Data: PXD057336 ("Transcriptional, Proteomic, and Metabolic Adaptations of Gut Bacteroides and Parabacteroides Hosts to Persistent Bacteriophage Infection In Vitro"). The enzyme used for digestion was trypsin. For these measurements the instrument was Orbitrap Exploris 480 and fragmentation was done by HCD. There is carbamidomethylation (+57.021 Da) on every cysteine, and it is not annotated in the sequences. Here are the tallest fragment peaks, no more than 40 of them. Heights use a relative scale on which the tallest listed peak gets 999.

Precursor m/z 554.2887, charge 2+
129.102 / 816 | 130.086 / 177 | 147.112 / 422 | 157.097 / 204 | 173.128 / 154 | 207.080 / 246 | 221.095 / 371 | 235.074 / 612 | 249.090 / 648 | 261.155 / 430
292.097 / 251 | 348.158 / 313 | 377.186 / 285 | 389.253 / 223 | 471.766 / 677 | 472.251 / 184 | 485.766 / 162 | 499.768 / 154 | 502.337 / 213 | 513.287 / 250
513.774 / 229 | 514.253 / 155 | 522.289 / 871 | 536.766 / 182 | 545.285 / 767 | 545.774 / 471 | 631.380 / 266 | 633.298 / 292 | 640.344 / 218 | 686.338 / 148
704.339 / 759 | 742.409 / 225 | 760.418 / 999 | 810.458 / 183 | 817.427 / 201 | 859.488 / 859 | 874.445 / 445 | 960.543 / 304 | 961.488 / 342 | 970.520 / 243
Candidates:
  M[+15.9949]TVEELKNK [99%]
Modified residues: oxidation on M1; Formula: C46H82N12O17S; Precursor mass error: -1.2 ppm; Explained intensity: 62%; Bonds covered: 8 of 8; Precursor neutral mass: 1106.563 Da; Order taken from the database: none
Ions assigned: 760.418 (y6) | 522.289 (precursor-CH4SO^2) | 859.488 (y7) | 129.102 (y1-H2O) | 545.285 (precursor-H2O^2) | 471.766 (y8-H2O^2) | 249.090 (b2) | 545.774 (precursor-NH3^2) | 261.155 (y2) | 147.112 (y1) | 221.095 (a2) | 348.158 (b3) | 960.543 (y8) | 631.380 (y5) | 742.409 (y6-H2O) | 389.253 (y3) | 502.337 (y4) | 472.251 (y8-NH3^2) | 130.086 (y1-NH3)
Probably co-isolated: M[+15.9949]SGIATM[+15.9949]THK, charge 2, m/z 554.76; its peaks: 235.074 (b2) | 292.097 (b3) | 633.298 (y5) | 704.339 (y6) | 817.427 (y7) | 874.445 (y8)